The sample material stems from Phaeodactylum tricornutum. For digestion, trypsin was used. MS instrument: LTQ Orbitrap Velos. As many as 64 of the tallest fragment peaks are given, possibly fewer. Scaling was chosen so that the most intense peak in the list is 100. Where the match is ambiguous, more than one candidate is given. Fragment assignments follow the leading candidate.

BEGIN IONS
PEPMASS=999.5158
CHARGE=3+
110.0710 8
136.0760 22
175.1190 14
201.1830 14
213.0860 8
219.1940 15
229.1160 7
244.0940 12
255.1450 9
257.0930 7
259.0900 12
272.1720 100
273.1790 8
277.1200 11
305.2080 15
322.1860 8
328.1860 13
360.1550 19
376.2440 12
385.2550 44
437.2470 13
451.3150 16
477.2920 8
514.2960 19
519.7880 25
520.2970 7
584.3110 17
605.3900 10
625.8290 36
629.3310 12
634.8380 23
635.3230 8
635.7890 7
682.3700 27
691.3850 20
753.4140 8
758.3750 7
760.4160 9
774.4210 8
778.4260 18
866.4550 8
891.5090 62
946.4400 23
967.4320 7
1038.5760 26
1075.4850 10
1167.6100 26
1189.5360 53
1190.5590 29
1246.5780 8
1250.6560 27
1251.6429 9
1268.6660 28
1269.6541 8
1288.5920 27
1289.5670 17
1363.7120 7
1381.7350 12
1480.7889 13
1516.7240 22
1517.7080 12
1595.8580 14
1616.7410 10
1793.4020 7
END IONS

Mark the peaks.
175.1190: y1 +R, 272.1720: y2 +P, 385.2550: y3 +L, 514.2960: y4 +E, 629.3310: y5 +D, 758.3750: y6 +E, 946.4400: y8 +ST, 1075.4850: y9 +E, 1189.5360: y10 +N, 1288.5920: y11 +V, 1516.7240: y13 +DL, 376.2440: b1 +[iTRAQ8plex]-A, 477.2920: b2 +T, 691.3850: b4 +VD, 778.4260: b5 +S, 891.5090: b6 +L, 1038.5760: b7 +F, 1167.6100: b8 +E, 1268.6660: b9 +T, 1381.7350: b10 +L, 1595.8580: b12 +VD, 255.1450: y2-NH3, 635.7890: y11-H2O++, 760.4160: b5-H2O, 1250.6560: b9-H2O, 229.1160: internal DL, 244.0940: internal NE, 277.1200: internal FE, 328.1860: internal LVD

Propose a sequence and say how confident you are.
[iTRAQ8plex]-ATVDSLFETLVDLVNESTEDELPR
Confidence: 99%

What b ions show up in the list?
b1, b2, b4, b5, b6, b7, b8, b9, b10 and b12.

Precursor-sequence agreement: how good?
Calculated m/z: 999.5133; error: +2.5 ppm.

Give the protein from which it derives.
Uncharacterized protein (PHATRDRAFT_48259, B7G6I7), residues 375 to 398.